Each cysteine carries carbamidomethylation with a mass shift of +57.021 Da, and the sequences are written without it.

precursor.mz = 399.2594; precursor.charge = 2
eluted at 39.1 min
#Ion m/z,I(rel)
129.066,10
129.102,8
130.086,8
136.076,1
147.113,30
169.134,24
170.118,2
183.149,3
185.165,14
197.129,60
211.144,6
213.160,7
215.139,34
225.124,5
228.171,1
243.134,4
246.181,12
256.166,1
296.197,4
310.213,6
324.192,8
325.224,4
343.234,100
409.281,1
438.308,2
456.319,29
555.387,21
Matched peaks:
  343.234 y3
  197.129 PV internal
  215.139 a2
  147.113 y1
  456.319 y4
  169.134 PV-CO internal
  555.387 y5
  185.165 IV-CO internal
  246.181 y2
  324.192 b3-H2O
  129.102 y1-H2O
  130.086 y1-NH3
  213.160 IV internal
  211.144 LP internal
  310.213 VLP internal
  225.124 b2-H2O
  243.134 b2
  325.224 y3-H2O
  183.149 LP-CO internal
  438.308 y4-H2O
  228.171 y2-H2O
  409.281 VLPV internal
Best match: EIVLPVK
Est. probability: 0.99
Competing matches: none found
Mods: none | Formula: C38H68N8O10 | Monoisotopic mass: 796.5058 Da | Precursor mass error: -2.0 ppm | Taxon: Sulfurospirillum multivorans | Observed mass: 796.504 Da | Order not shown by the fragments: E1-I2

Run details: Species in the dataset: Sulfurospirillum multivorans and Sulfurospirillum cavolei NBRC 109482. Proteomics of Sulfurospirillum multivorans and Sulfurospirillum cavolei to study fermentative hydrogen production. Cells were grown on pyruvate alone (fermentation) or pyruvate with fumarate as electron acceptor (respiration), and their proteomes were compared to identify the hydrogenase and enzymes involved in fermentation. The sample: material: cells; extract: crude extract, short SDS gel cleanup. Cleavage enzyme: trypsin. The instrument was Orbitrap Fusion, and the fragmentation method was HCD.